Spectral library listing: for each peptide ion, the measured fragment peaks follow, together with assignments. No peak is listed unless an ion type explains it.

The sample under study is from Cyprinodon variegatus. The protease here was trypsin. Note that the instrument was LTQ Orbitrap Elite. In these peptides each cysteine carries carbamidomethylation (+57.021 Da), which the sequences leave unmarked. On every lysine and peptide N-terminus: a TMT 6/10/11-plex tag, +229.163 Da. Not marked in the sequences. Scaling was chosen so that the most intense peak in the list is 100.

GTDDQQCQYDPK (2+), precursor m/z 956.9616
133.043	2	immonium C(cam)
230.170	40	cleaved tag
259.197	2	a1
287.192	5	b1
289.097	2	internal QC
360.245	4	a2
376.276	13	y1
388.240	3	b2
473.329	100	y2
503.266	16	b3
588.355	4	y3
618.293	37	b4
718.357	5	a5
746.351	11	b5
846.417	7	a6
874.410	10	b6
1006.444	6	a7
1034.442	3	b7
1134.506	3	a8
1162.501	4	b8
1423.555	5	b10-17
1440.584	17	b10
Match confidence: 99%

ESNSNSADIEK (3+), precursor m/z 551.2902
159.077	8	internal SA
230.170	55	cleaved tag
331.218	8	a1
359.213	18	b1
376.276	69	y1
446.245	36	b2
487.305	10	y2-18
505.319	100	y2
532.291	18	a3
560.288	54	b3
618.403	29	y3
619.323	27	a4
629.309	24	b4-18
647.320	51	b4
733.429	45	y4
761.362	37	b5
820.403	10	a6
830.379	34	b6-18
848.390	8	b6
1017.428	7	b8-17
1034.461	49	b8
Match confidence: 99%

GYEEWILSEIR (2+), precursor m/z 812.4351
159.092	44	immonium W
175.119	65	y1
230.170	83	cleaved tag
288.202	73	y2
450.254	42	b2
579.296	67	b3
708.342	100	b4
866.424	44	a5
894.416	84	b5
1007.502	49	b6
Match confidence: 99%